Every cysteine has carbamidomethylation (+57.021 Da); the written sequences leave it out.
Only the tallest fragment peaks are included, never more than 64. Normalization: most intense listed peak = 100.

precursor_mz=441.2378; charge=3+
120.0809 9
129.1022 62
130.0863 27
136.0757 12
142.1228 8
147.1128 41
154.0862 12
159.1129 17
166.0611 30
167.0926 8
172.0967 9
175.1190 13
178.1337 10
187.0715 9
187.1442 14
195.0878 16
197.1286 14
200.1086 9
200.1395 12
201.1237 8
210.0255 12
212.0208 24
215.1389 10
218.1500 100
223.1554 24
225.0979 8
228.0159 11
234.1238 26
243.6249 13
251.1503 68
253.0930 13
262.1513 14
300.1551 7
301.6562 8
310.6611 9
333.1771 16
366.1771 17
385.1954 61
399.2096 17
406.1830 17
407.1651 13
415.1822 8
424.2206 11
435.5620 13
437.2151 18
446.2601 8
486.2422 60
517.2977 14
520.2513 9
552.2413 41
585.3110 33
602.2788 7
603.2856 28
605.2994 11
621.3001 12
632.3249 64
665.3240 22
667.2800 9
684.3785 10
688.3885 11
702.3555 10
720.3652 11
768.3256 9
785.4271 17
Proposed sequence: QGTHITVVSHSR
Probability correct: 99%
Molecular formula: C55H92N20O18
Bonds covered: 7 of 11
From protein: Pyruvate dehydrogenase E1 component subunit beta, mitochondrial (PDHB, P11177)
Residues: 233-244
Precursor neutral mass: 1320.692 Da
Stretches of unproven order: Q1-I5
Fragment assignments: {"y1": 175.1190, "y2": 262.1513, "y3": 399.2096, "y3²⁺": 200.1086, "y4": 486.2422, "y4²⁺": 243.6249, "y5": 585.3110, "y6": 684.3785, "y7": 785.4271, "b4-H2O": 406.1830, "b4-NH3": 407.1651, "b5-NH3": 520.2513, "b6-NH3": 621.3001, "b6-H2O²⁺": 310.6611, "b7-NH3": 720.3652, "precursor-NH3³⁺": 435.5620}

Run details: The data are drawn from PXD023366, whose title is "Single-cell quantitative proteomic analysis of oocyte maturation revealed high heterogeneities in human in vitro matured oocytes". Sample from Homo sapiens. Proteins were cut into peptides with trypsin. Mass spectrometer: Q Exactive HF. Fragmentation method: HCD.